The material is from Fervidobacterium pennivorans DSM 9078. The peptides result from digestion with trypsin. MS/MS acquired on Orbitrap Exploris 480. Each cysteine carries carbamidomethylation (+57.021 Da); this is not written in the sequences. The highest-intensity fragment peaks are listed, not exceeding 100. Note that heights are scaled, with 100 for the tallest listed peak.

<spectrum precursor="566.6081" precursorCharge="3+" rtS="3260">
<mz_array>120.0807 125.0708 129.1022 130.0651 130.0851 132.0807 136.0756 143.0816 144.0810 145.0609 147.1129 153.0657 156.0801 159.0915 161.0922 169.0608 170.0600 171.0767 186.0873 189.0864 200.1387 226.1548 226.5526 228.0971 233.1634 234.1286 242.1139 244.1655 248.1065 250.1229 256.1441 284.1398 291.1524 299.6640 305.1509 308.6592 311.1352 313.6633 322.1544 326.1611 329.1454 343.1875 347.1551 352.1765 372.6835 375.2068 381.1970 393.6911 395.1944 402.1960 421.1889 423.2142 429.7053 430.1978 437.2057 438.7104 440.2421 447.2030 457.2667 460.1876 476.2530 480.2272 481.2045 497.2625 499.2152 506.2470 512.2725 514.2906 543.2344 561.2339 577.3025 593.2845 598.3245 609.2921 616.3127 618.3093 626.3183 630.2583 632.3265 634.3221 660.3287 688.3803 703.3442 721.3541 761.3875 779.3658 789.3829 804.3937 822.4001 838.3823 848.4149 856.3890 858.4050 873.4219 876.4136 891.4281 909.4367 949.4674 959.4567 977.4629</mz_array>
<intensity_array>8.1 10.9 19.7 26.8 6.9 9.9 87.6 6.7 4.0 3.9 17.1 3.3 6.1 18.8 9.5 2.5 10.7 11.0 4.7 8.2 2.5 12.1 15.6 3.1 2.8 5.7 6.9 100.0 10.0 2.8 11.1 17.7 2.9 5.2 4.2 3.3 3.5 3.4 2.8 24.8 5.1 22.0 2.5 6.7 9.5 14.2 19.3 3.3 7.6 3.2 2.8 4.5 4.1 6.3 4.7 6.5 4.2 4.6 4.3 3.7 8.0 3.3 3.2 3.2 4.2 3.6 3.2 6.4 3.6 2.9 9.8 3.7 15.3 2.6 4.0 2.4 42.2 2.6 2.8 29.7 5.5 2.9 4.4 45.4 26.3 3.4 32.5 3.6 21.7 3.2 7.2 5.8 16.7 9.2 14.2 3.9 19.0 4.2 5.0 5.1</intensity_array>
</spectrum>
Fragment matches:
244.17,y2
136.08,Imm-Y
721.35,y7
626.32,b4
789.38,b5
634.32,y6
761.39,a5
326.16,b2-NH3
343.19,b2
822.40,y8
129.10,y1-H2O
909.44,y9
159.09,Imm-W
284.14,int. PW
147.11,y1
858.41,b6-H2O
598.32,a4
876.41,b6
375.21,y3
226.15,y2-H2O
256.14,int. PW-CO
171.08,int. ST-H2O
577.30,y5
161.09,int. ST-CO
189.09,int. ST
476.25,y4
395.19,b5^2
848.41,a6
130.09,y1-NH3
352.18,y7-H2O^2
438.71,b6^2
430.20,b6-NH3^2
977.46,b7
959.46,b7-H2O
447.20,int. PWY
423.21,b3-NH3
703.34,y7-H2O
440.24,b3
949.47,a7
305.15,b4-NH3^2
429.71,b6-H2O^2
616.31,y6-H2O
145.06,int. SG
891.43,y9-H2O
804.39,y8-H2O
313.66,b4^2
480.23,b7-H2O^2
308.66,y6-H2O^2
609.29,b4-NH3
347.16,int. TSGT
Peptide call: WRPWYSTSGTTMPK (0.99)
Matched intensity: 73% | Cleavages seen: 12 of 13 | Taxon: Fervidobacterium pennivorans | Observed mass: 1696.802 Da | Residues whose order the peaks leave open: W1-R2